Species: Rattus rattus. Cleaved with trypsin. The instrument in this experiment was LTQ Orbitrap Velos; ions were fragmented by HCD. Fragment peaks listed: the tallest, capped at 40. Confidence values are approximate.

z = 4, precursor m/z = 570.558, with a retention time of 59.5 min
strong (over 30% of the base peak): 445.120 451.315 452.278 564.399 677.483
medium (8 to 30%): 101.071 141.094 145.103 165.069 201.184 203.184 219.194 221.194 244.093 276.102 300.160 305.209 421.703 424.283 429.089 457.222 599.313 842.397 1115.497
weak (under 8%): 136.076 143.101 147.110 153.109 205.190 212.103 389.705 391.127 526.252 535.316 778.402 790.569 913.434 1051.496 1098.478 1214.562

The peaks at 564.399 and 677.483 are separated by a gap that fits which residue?
The separation is 113.084, consistent with leucine or isoleucine (L/I) at residue mass 113.084.

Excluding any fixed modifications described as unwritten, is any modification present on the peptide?
Yep: an iTRAQ 8-plex tag on the N-terminus, oxidation on M2, oxidation on M9 and an iTRAQ 8-plex tag on K14.

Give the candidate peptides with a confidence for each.
[iTRAQ8plex]-FM[Oxidation]QDASDVM[Oxidation]QLLLK[iTRAQ8plex], almost certain, 99%

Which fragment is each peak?
mz,ion
101.07,imm(Q)
244.09,int QD
276.10,int M[Oxidation]Q
305.21,tag ion
391.13,int M[Oxidation]QD
424.28,a1
451.32,y1
452.28,b1
535.32,b2-CH4SO
564.40,y2
599.31,b2
677.48,y3
778.40,b4-CH4SO
790.57,y4
842.40,b4
913.43,b5
1051.50,b7-CH4SO
1115.50,b7
1214.56,b8

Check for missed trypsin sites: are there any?
No site was missed.